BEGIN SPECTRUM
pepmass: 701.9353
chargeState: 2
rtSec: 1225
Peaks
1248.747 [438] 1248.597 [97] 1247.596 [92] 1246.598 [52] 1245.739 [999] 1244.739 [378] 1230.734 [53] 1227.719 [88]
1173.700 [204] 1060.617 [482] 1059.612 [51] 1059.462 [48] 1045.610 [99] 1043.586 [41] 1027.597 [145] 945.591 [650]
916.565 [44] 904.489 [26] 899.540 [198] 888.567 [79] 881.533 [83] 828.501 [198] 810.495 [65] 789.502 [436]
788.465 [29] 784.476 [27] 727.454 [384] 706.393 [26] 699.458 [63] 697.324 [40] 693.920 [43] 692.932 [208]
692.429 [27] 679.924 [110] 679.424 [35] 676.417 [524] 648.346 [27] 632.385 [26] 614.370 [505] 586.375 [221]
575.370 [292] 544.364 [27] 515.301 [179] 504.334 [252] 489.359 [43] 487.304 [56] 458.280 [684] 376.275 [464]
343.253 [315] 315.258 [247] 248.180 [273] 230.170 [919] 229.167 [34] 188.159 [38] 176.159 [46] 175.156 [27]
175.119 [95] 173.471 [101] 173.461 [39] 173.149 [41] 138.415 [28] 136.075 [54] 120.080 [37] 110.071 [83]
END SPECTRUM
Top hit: [+229.1629]-IN[+0.9840]GVITAQK[+229.1629]
P(correct): 0.99
Close rivals: nothing close
Modifications: a TMT 6/10/11-plex tag on the N-terminus, deamidation on N2 and a TMT 6/10/11-plex tag on K9
Calculated monoisotopic mass: 1401.8597 Da
Explained intensity: 66%
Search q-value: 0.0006
Source protein: ATP phosphoribosyltransferase (CTHT_0059680, G0SET9)
Location: 256-264
Species: Chaetomium thermophilum
Residues whose order the peaks leave open: none
Fragment assignments: 230.170 is cleaved tag, 315.258 is a1, 343.253 is b1, 376.275 is y1, 458.280 is b2, 487.304 is a3, 504.334 is y2, 515.301 is b3, 575.370 is y3, 586.375 is a4, 614.370 is b4, 676.417 is y4, 692.932 is p-H2O²⁺, 699.458 is a5, 727.454 is b5, 789.502 is y5, 810.495 is b6-H2O, 828.501 is b6, 881.533 is b7-H2O, 888.567 is y6, 899.540 is b7, 945.591 is y7, 1027.597 is b8, 1043.586 is y8-NH3, 1060.617 is y8

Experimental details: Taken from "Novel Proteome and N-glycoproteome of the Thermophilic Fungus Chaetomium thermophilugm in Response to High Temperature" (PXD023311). The sample was taken from Thermochaetoides thermophila. Recorded for this sample: strain: CGMCC 3.17990; material: mycelium; medium: CCM medium; time: 3 days growth; temperature: 30, 50 and 55 °C mixed in one TMT set; fraction: 11. The proteins underwent trypsin digestion. Setup: Q Exactive Plus, HCD.